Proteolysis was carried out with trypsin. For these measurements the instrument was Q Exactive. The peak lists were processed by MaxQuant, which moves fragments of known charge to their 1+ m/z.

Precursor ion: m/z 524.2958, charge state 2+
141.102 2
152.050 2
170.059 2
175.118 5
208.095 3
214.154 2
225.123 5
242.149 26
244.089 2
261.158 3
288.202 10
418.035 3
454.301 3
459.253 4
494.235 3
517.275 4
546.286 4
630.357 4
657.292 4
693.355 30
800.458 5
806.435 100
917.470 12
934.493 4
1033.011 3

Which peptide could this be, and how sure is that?
LQLFEELR
Confidence in the match: 99%
Next best: nothing close

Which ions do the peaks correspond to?
y6 = 806.435, y5 = 693.355, b2 = 242.149, y7-NH3 = 917.470, y2 = 288.202, b2-NH3 = 225.123, y1 = 175.118, y4 = 546.286, y7 = 934.493, int LF = 261.158, a2 = 214.154